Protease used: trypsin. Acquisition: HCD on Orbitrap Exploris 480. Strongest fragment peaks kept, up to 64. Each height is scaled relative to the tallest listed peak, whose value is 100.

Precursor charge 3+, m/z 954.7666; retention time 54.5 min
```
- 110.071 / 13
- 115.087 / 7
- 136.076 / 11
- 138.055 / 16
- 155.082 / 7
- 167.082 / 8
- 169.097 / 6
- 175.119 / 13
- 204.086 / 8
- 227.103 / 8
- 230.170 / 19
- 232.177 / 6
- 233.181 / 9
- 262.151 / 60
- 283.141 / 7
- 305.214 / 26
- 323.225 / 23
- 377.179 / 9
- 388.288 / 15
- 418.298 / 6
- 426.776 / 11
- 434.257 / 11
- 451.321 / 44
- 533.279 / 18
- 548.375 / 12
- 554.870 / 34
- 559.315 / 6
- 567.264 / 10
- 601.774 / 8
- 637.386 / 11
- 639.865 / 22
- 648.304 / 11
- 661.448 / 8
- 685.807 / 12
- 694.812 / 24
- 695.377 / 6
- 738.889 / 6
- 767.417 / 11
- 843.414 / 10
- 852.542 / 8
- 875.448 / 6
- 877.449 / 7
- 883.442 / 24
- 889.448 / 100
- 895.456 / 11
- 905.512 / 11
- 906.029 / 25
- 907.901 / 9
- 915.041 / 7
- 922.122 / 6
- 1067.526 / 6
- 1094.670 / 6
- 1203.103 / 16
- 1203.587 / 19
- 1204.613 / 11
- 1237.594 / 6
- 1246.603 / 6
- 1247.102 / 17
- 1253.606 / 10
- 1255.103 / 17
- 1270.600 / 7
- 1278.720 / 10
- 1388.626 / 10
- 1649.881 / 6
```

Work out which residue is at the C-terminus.
Residue: arginine (R).

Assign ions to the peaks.
175.119  y1
262.151  y2
305.214  whole tag
377.179  y3
426.776  b2²⁺
533.279  y4
567.264  y10²⁺
601.774  y11-H3PO4²⁺
639.865  b6-H3PO4²⁺
648.304  y5
694.812  y12-H3PO4²⁺
852.542  b2
1094.670  b4
1278.720  b6-H3PO4
1388.626  y12-H3PO4

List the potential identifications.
{"(+304.21)-K(+304.21)DELS(+79.97)DWS(+79.97)LAGEDDRDSR": 0.99}

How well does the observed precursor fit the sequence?
+0.4 ppm, based on a calculated m/z of 954.7662.

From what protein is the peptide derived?
RNA-binding protein FXR1 (FXR1, P51114), residues 416 to 433.

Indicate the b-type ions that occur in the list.
b2 and b4.